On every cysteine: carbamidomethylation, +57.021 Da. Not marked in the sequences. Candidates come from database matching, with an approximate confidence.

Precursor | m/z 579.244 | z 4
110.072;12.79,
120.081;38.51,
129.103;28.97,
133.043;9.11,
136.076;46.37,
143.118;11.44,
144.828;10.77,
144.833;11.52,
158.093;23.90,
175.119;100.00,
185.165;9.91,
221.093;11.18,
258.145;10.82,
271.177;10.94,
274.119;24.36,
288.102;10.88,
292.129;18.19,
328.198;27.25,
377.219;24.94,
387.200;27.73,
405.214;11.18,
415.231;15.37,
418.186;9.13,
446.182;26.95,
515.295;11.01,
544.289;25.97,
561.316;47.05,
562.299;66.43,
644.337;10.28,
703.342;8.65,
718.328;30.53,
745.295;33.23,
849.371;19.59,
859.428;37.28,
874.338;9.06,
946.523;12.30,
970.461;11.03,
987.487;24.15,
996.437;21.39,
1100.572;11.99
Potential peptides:
1) RECPSDECGAGVFMGSHFDR - strong
Cleavages seen: 7 of 19
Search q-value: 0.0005
Source protein: Ubiquitin-ribosomal protein eS31 fusion protein (Rps27a, P62983)
Protein positions: 119-138
Species: Mus musculus
Peaks accounted for:
175.119 → y1
718.328 → y6
849.371 → y7
996.437 → y8
446.182 → b3
745.295 → b6
874.338 → b7
158.093 → y1-NH3
418.186 → a3
110.072 → Imm-H
120.081 → Imm-F
133.043 → Imm-C(cam)

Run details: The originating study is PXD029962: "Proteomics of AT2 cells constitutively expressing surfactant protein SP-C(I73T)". Species of origin: Mus musculus. Sample details: strain: C57BL/6J; material: isolated lung alveolar type 2 cells; genotype: Sftpc I73T knock-in (I73T/CreERT). The digest was prepared with trypsin. The peptide ions were fragmented by HCD; the mass spectrometer was Q Exactive HF.